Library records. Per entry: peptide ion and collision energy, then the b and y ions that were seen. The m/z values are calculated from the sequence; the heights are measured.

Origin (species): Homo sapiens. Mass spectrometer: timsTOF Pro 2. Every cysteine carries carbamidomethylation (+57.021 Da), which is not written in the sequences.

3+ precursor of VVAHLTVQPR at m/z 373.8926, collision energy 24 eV
BEGIN PEAKS
425.748 ... 100 [y7++]
713.430 ... 100 [y6]
357.219 ... 68 [y6++]
600.346 ... 66 [y5]
272.172 ... 65 [y2]
407.240 ... 49 [b4]
499.299 ... 35 [y4]
621.372 ... 31 [b6]
850.489 ... 16 [y7]
400.230 ... 15 [y3]
510.801 ... 15 [y9++]
921.526 ... 15 [y8]
END PEAKS

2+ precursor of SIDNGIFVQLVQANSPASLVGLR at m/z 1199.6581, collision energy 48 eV
BEGIN PEAKS
444.293 ... 100 [y4]
1084.611 ... 84 [y11]
600.299 ... 79 [b6]
1311.738 ... 77 [y13]
644.409 ... 69 [y6]
1186.647 ... 66 [b11]
345.224 ... 62 [y3]
1651.949 ... 42 [y16]
846.436 ... 33 [b8]
557.377 ... 32 [y5]
812.499 ... 29 [y8]
1552.881 ... 29 [y15]
487.215 ... 18 [b5]
899.531 ... 15 [y9]
974.494 ... 15 [b9]
1087.578 ... 15 [b10]
1212.670 ... 15 [y12]
1013.574 ... 14 [y10]
1385.742 ... 14 [b13]
1424.822 ... 14 [y14]
END PEAKS

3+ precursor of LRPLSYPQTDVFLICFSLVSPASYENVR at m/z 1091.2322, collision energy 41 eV
BEGIN PEAKS
1022.490 ... 100 [y9]
1121.559 ... 62 [y10]
935.458 ... 53 [y8]
709.377 ... 40 [b12++]
1076.069 ... 39 [b18++]
1169.119 ... 39 [b20++]
1125.603 ... 37 [b19++]
635.843 ... 34 [b11++]
511.749 ... 30 [y9++]
1171.611 ... 30 [b10]
822.461 ... 29 [b14++]
976.011 ... 29 [b16++]
1321.675 ... 27 [y12]
1270.679 ... 25 [b11]
1549.289 ... 20 [b27++]
902.477 ... 19 [b15++]
680.336 ... 17 [y5]
1296.680 ... 17 [b23++]
468.233 ... 16 [y8++]
871.433 ... 14 [y15++]
765.919 ... 14 [b13++]
814.891 ... 12 [y14++]
1530.832 ... 12 [b13]
1499.755 ... 9 [b26++]
517.273 ... 7 [y4]
1019.527 ... 7 [b17++]
1442.733 ... 7 [b25++]
1468.743 ... 7 [y13]
767.368 ... 7 [y6]
1234.643 ... 7 [y11]
388.230 ... 6 [y3]
567.361 ... 6 [b5]
730.425 ... 6 [b6]
1253.164 ... 6 [b22++]
1628.774 ... 6 [y14]
1643.916 ... 6 [b14]
END PEAKS

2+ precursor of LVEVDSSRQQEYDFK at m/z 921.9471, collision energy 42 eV
BEGIN PEAKS
213.160 ... 100 [b2]
294.181 ... 96 [y2]
1014.521 ... 76 [b9]
1142.580 ... 59 [b10]
556.298 ... 58 [b5]
1402.623 ... 55 [y11]
1549.713 ... 49 [b13]
1271.623 ... 40 [b11]
1434.686 ... 33 [b12]
409.208 ... 15 [y3]
1287.596 ... 15 [y10]
342.202 ... 14 [b3]
572.271 ... 14 [y4]
701.314 ... 14 [y5]
957.431 ... 13 [y7]
END PEAKS

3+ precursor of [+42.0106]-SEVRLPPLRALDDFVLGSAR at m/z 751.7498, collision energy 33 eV
BEGIN PEAKS
813.952 ... 100 [y15++]
1040.065 ... 91 [b19++]
752.910 ... 69 [b13++]
695.396 ... 53 [b12++]
1163.605 ... 38 [y11]
749.430 ... 19 [y7]
864.457 ... 19 [y8]
637.883 ... 17 [b11++]
END PEAKS

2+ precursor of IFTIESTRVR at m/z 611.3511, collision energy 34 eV
BEGIN PEAKS
747.411 ... 100 [y6]
961.543 ... 96 [y8]
1108.611 ... 92 [y9]
362.207 ... 81 [b3]
261.160 ... 75 [b2]
618.368 ... 74 [y5]
948.515 ... 40 [b8]
475.292 ... 21 [b4]
860.495 ... 19 [y7]
END PEAKS

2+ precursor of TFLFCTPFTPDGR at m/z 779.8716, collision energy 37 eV
BEGIN PEAKS
789.389 ... 100 [y7]
1050.467 ... 89 [y9]
362.207 ... 66 [b3]
249.123 ... 65 [b2]
890.437 ... 59 [y8]
232.140 ... 49 [y2]
444.220 ... 44 [y4]
1197.536 ... 44 [y10]
692.336 ... 41 [y6]
867.407 ... 29 [b7]
545.268 ... 22 [y5]
669.307 ... 22 [b5]
1310.620 ... 21 [y11]
509.276 ... 16 [b4]
770.354 ... 8 [b6]
END PEAKS

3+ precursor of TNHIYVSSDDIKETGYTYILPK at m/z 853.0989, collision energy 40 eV
BEGIN PEAKS
244.166 ... 100 [y2]
353.157 ... 93 [b3]
1046.528 ... 82 [y18++]
466.241 ... 81 [b4]
1103.070 ... 71 [y19++]
962.950 ... 68 [b17++]
1017.464 ... 65 [b9]
629.304 ... 61 [b5]
751.860 ... 53 [b13++]
470.334 ... 49 [y4]
830.894 ... 45 [b15++]
566.749 ... 44 [b10++]
687.338 ... 44 [b12++]
633.397 ... 43 [y5]
656.861 ... 42 [y11++]
1055.577 ... 42 [y9]
1132.491 ... 35 [b10]
1184.620 ... 31 [y10]
357.250 ... 29 [y3]
964.996 ... 29 [y17++]
815.405 ... 27 [b7]
509.235 ... 25 [b9++]
1044.481 ... 25 [b18++]
1245.575 ... 25 [b11]
734.445 ... 23 [y6]
1312.715 ... 23 [y11]
954.529 ... 14 [y8]
728.373 ... 12 [b6]
915.462 ... 11 [y16++]
END PEAKS